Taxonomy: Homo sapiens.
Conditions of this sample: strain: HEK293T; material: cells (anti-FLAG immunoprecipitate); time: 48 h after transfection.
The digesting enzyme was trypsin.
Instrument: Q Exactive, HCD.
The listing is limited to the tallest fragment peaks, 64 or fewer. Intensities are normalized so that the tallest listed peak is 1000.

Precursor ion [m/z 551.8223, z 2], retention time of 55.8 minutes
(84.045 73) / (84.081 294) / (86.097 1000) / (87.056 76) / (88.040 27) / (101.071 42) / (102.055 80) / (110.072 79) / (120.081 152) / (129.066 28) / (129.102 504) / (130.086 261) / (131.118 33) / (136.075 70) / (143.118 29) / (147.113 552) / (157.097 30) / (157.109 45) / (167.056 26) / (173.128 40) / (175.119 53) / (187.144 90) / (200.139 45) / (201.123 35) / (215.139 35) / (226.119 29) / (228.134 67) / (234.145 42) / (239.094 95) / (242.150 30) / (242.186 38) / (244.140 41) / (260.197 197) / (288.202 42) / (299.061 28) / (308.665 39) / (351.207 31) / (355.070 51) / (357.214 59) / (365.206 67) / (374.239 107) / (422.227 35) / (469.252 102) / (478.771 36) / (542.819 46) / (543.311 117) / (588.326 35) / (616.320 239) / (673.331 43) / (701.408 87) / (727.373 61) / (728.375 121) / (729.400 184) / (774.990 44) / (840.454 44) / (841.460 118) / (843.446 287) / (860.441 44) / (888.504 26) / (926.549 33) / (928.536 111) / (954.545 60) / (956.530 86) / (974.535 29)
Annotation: 84.045 Q-NH3 immonium, 84.081 K-NH3 immonium, 86.097 L/I immonium, 87.056 N immonium, 101.071 Q immonium, 120.081 F immonium, 129.102 y1-H2O, 130.086 y1-NH3, 147.113 y1, 200.139 internal-IN-CO, 226.119 internal-PQ, 228.134 internal-IN, 242.186 y2-H2O, 244.140 b2, 260.197 y2, 308.665 b5++, 357.214 y3-NH3, 365.206 b6++, 374.239 y3, 422.227 b7++, 469.252 b4, 478.771 b8++, 542.819 prec-H2O++, 543.311 prec-NH3++, 588.326 a5, 616.320 b5, 701.408 a6, 729.400 b6, 843.446 b7, 928.536 a8, 956.530 b8
Ranking:
#1 RSPQFINLK (secure)
Modifications: none
Theoretical neutral mass: 1101.6295 Da
Cleavages seen: 6 of 8
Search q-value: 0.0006
From protein: PHD finger protein 3 (PHF3, Q92576)
Protein positions: 1641-1649
Protein's organism: Homo sapiens
Measured neutral mass: 1101.630 Da
Peptide ends: one end was not made by the enzyme
Order not shown by the fragments: R1-S2, P3-Q4